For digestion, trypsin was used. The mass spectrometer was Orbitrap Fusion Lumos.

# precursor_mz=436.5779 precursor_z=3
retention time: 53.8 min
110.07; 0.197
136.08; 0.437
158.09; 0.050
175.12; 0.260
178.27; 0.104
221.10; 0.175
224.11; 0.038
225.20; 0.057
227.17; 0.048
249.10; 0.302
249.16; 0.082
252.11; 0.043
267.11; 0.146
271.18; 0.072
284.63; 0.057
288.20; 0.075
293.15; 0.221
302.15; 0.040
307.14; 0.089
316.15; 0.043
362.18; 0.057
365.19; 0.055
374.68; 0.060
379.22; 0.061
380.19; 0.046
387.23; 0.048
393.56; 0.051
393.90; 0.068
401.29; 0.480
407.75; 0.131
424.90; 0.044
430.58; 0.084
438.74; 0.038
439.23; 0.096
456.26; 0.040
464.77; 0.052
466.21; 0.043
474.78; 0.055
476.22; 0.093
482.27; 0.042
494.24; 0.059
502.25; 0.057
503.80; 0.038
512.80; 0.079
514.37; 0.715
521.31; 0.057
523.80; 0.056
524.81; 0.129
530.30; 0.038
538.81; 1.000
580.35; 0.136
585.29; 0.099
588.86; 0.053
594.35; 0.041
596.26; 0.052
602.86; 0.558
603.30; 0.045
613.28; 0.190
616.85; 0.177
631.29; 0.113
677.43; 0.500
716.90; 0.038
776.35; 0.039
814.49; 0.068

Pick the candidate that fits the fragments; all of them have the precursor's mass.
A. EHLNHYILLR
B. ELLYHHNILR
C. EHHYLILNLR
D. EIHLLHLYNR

Candidate A: EHLNHYILLR. Matched b and y ions per candidate: 14 for A, 3 for B, 4 for C and 3 for D.

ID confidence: 0.99
Fragment assignments: 110.07 imm(H) | 136.08 imm(Y) | 158.09 y1-NH3 | 175.12 y1 | 224.11 internal NH-CO | 227.17 internal IL | 249.10 b2-H2O | 252.11 internal NH | 267.11 b2 | 271.18 y2-NH3 | 288.20 y2 | 307.14 b5-H2O++ | 316.15 b5++ | 362.18 b3-H2O | 365.19 internal HLN | 380.19 b3 | 393.56 y9+++ | 393.90 y9+++ M+1 | 401.29 y3 | 407.75 y6++ | 430.58 parent-H2O+++ | 456.26 y7-NH3++ | 464.77 y7++ | 476.22 b4-H2O | 494.24 b4 | 502.25 b8-NH3++ | 512.80 y8-NH3++ | 514.37 y4 | 521.31 y8++ | 603.30 a5 | 613.28 b5-H2O | 631.29 b5 | 677.43 y5 | 776.35 b6-H2O | 814.49 y6